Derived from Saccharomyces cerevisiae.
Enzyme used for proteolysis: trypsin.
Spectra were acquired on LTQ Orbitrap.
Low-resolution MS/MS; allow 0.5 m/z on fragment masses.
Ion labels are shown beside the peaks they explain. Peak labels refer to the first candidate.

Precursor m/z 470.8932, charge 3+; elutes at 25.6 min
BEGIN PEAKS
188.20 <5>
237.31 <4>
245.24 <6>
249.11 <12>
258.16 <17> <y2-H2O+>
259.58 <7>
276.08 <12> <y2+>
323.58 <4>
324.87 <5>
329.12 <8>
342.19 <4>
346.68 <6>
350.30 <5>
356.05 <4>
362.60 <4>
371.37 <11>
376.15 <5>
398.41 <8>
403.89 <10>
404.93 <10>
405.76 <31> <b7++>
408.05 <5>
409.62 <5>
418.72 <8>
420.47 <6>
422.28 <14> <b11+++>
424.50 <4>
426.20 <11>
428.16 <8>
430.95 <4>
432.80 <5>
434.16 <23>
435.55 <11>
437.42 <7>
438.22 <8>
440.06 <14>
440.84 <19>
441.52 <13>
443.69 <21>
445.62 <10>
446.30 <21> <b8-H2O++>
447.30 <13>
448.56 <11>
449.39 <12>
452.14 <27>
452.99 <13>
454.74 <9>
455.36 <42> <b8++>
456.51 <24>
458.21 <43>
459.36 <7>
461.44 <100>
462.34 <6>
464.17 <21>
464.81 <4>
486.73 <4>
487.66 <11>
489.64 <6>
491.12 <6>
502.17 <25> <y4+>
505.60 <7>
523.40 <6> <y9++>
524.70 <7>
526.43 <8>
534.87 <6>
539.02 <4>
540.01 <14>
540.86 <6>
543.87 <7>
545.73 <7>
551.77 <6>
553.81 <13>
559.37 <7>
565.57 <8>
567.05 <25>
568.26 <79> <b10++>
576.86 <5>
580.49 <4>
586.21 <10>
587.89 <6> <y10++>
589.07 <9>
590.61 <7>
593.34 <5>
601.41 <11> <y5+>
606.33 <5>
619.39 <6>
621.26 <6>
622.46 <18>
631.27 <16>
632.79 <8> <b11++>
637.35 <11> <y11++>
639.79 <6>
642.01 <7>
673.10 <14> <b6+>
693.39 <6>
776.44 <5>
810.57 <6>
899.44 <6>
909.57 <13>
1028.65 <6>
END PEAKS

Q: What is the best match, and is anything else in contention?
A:
- HVESGYHVPEEK 99%

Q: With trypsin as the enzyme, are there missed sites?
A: Zero.

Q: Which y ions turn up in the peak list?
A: y2, y4, y5, y9, y10 and y11.